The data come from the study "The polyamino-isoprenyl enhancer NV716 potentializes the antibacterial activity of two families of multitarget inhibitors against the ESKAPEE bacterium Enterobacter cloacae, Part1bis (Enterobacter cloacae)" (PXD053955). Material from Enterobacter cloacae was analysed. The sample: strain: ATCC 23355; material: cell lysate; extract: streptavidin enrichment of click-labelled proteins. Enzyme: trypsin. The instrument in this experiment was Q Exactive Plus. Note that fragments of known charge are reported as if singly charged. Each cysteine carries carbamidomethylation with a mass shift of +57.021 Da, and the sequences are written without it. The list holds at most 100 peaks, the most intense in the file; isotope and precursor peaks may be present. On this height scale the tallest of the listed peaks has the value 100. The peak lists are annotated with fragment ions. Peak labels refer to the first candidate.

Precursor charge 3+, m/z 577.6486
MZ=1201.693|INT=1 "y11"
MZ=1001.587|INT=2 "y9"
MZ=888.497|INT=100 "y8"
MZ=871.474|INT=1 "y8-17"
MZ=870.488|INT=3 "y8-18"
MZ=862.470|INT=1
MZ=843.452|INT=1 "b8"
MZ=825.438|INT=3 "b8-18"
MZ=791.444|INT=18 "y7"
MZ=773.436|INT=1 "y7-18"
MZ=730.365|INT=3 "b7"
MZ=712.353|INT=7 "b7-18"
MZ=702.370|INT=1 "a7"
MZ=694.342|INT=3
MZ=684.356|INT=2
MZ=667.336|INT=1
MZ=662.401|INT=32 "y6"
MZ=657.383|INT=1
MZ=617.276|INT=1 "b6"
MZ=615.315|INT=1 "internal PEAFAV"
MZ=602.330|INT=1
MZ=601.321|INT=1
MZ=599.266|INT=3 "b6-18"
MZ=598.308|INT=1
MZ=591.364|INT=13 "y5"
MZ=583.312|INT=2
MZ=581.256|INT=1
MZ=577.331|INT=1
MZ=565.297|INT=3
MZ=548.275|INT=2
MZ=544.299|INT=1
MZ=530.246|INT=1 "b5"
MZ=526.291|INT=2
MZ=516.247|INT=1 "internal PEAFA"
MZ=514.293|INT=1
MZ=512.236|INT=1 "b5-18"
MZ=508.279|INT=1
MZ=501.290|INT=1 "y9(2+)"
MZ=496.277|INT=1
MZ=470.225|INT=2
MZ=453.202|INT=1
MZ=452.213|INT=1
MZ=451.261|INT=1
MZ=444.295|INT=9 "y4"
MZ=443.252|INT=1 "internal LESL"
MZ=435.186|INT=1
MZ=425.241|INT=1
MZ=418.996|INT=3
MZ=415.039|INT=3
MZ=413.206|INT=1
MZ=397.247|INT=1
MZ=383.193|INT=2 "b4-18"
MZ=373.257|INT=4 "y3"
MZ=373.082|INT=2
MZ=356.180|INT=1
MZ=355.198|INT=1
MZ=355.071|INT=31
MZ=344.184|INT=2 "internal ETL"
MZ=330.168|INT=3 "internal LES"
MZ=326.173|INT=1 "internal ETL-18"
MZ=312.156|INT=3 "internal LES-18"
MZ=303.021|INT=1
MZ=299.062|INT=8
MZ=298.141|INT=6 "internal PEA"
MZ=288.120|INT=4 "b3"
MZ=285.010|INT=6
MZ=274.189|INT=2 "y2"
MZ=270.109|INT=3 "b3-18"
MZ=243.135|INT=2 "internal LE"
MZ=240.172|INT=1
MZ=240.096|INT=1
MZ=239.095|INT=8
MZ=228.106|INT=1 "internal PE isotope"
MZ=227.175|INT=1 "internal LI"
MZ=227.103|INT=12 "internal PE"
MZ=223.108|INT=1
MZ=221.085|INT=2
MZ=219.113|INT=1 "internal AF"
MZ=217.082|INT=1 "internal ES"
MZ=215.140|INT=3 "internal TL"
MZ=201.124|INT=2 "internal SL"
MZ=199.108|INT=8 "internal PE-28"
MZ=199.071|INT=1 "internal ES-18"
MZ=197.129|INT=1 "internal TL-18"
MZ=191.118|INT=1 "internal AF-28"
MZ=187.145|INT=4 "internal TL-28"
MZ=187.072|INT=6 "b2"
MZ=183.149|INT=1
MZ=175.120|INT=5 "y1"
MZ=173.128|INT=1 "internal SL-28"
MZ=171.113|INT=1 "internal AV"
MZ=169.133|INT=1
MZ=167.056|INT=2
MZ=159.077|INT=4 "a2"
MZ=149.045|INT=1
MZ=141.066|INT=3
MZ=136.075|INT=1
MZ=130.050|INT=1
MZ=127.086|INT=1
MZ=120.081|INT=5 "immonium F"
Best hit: GETLESLIPEAFAVVR [almost certain, 99%]
Chemical formula: C78H127N19O25; Calculated monoisotopic mass: 1729.9251 Da; Mass error: -0.6 ppm; Matched intensity: 73%; Bonds covered: 13 of 15; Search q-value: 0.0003; Precursor neutral mass: 1729.924 Da